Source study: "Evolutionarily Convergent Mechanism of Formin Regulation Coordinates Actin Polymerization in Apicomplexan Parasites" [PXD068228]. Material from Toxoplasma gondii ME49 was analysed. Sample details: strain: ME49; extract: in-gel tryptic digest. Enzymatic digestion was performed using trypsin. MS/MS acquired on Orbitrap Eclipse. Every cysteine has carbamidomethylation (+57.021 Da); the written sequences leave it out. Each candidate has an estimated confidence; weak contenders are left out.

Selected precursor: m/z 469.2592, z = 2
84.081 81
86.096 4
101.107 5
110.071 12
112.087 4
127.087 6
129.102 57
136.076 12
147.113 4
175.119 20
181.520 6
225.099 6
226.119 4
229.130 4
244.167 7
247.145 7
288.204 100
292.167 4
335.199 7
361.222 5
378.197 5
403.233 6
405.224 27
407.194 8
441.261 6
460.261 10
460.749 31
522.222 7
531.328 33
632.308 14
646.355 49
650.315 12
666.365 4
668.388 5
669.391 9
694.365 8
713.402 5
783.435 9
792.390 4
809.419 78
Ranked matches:
* KYDKDLR, 99%
PTMs: none | Precursor mass error: +1.0 ppm | Matched intensity: 69% | Backbone bonds with an ion: 6 of 6 | Observed mass: 936.504 Da
Assigned peaks:
84.081 81 imm. K-NH3
86.096 4 imm. L/I
101.107 5 a1
110.071 12 n/a
112.087 4 imm. R-NH3
127.087 6 n/a
129.102 57 n/a
136.076 12 imm. Y
147.113 4 n/a
175.119 20 y1
181.520 6 n/a
225.099 6 n/a
226.119 4 n/a
229.130 4 n/a
244.167 7 n/a
247.145 7 n/a
288.204 100 y2
292.167 4 b2
335.199 7 n/a
361.222 5 n/a
378.197 5 n/a
403.233 6 y3
405.224 27 n/a
407.194 8 b3
441.261 6 n/a
460.261 10 n/a
460.749 31 p-NH3^2
522.222 7 int. YDKD
531.328 33 y4
632.308 14 b5-H2O
646.355 49 y5
650.315 12 b5
666.365 4 n/a
668.388 5 n/a
669.391 9 n/a
694.365 8 n/a
713.402 5 n/a
783.435 9 n/a
792.390 4 y6-NH3
809.419 78 y6